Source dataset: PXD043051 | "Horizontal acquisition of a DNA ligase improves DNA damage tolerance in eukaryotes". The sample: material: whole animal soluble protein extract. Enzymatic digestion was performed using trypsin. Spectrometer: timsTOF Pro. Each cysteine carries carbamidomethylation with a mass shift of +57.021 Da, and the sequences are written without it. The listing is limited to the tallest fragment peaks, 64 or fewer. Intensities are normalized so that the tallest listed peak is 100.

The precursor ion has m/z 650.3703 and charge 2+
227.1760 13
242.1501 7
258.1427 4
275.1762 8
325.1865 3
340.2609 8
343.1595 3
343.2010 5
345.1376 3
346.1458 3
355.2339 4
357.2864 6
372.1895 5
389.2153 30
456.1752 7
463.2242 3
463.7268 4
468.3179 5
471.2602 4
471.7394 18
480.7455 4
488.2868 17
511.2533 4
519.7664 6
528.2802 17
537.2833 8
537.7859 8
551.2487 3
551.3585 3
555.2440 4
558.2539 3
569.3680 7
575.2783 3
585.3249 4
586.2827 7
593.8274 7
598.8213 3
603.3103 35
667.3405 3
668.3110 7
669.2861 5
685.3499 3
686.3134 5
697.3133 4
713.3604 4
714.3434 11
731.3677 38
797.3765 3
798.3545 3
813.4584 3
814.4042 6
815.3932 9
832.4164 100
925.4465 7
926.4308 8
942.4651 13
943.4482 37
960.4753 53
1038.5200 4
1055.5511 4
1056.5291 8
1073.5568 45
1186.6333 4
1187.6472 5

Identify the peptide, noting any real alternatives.
#1 LLLQTQDVNQK - confident

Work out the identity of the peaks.
mz,ion
275.1762,y2
389.2153,y3
488.2868,y4
603.3103,y5
731.3677,y6
832.4164,y7
960.4753,y8
480.7455,y8^2
1073.5568,y9
537.2833,y9^2
1186.6333,y10
593.8274,y10^2
227.1760,b2
340.2609,b3
468.3179,b4
569.3680,b5
258.1427,y2-NH3
372.1895,y3-NH3
471.2602,y4-NH3
586.2827,y5-NH3
713.3604,y6-H2O
714.3434,y6-NH3
814.4042,y7-H2O
815.3932,y7-NH3
942.4651,y8-H2O
943.4482,y8-NH3
471.7394,y8-H2O^2
1055.5511,y9-H2O
1056.5291,y9-NH3
528.2802,y9-H2O^2
551.3585,b5-H2O
242.1501,int LQ
325.1865,int LQT-H2O
343.1595,int QDV
343.2010,int LQT
355.2339,int LLQ
537.7859,y9^2+i

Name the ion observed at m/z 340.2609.
The ion at m/z 340.2609 is b3, corresponding to the first 3 residues (LLL), charge 1+.

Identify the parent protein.
ADP/ATP translocase (XAT740_LOCUS19112, A0A814Q873, Adineta ricciae), residues 57 to 67 (shared; other genes: 13).